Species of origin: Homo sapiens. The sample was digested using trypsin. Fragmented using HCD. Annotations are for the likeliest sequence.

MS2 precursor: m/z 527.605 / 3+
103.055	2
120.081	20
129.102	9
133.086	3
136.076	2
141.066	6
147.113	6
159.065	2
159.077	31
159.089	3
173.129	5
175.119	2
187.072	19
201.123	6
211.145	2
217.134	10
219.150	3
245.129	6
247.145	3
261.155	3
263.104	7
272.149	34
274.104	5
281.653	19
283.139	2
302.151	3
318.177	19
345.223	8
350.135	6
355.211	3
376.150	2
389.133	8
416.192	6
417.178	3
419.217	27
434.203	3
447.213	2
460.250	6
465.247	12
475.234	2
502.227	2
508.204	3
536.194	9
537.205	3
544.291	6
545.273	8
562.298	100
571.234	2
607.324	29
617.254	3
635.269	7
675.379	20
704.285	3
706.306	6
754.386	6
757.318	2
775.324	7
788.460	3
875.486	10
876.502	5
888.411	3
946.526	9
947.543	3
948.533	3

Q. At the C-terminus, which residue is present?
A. That is lysine (K).

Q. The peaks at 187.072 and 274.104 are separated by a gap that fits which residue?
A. Gap 87.032: serine (S), residue mass 87.032.

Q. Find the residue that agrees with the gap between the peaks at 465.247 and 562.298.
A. That is a gap of 97.051, so it matches proline (P) (residue mass 97.053).

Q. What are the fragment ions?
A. y1 (147.113); y2 (261.155); y3 (318.177); y4 (465.247); y5 (562.298); y5 2+ (281.653); y6 (675.379); y7 (788.460); y8 (875.486); y9 (946.526); b2 (187.072); b3 (274.104); b4 (389.133); b5 (536.194); b6 (635.269); b7 (706.306); y1-H2O (129.102); y5-NH3 (545.273); b6-H2O (617.254); b8-H2O (775.324); b9-H2O (888.411); a2 (159.077); a5 (508.204); SL-CO internal (173.129); SL internal (201.123); LP internal (211.145); PF-CO internal (217.134); FV-CO internal (219.150); PF internal (245.129); FV internal (247.145); DF internal (263.104); PFG internal (302.151); SDF internal (350.135); PFGN internal (416.192); F immonium (120.081)

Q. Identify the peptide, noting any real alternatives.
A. DASDFVASLLPFGNK
How sure: high
Other candidates: none in contention

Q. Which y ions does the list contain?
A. y1, y2, y3, y4, y5, y6, y7, y8 and y9.

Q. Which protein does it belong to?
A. Rho GTPase-activating protein 6 (ARHGAP6, O43182), residues 307 to 321.